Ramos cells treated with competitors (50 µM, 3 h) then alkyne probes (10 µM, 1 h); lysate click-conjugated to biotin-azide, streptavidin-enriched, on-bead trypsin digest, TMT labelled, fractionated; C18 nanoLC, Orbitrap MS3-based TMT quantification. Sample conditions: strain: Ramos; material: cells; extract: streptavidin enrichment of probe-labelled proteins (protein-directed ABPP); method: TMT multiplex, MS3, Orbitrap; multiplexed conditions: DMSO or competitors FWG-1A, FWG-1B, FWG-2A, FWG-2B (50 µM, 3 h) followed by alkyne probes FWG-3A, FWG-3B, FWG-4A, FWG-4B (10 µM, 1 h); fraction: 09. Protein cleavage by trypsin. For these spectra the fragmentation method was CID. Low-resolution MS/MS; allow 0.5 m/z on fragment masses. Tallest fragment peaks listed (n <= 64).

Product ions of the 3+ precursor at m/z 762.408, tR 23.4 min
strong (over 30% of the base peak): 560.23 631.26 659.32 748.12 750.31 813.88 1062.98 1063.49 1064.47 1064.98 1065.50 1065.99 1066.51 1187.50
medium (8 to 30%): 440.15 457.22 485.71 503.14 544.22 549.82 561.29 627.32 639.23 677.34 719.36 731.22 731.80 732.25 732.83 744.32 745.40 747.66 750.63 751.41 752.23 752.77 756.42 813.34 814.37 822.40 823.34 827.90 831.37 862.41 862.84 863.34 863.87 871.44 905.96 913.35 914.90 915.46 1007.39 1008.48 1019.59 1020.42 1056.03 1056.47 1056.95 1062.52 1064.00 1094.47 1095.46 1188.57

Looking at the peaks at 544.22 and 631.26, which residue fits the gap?
The gap is 87.04, which matches serine (S), residue mass 87.03.

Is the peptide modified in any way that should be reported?
Yes, modified as follows: a TMTpro tag on the N-terminus.

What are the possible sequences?
[TMTpro]-RPPGPTTSPASTSLSSPGQR [0.99]

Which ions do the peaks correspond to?
440.15 y4-NH3 | 457.22 y4 | 544.22 y5 | 549.82 b8^2 | 627.32 a3 | 631.26 y6 | 677.34 b11^2 | 744.32 y7 | 756.42 p-H2O^3 | 813.34 y8-H2O | 827.90 b14^2 | 831.37 y8 | 871.44 b15^2 | 914.90 b16^2 | 1019.59 y10 | 1020.42 y10 M+1 | 1056.03 b19^2 | 1187.50 y12 | 1188.57 y12 M+1

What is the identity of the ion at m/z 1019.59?
For m/z 1019.59, the assignment is y10: the last 10 residues (STSLSSPGQR), charge 1+.

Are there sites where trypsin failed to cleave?
The peptide contains none.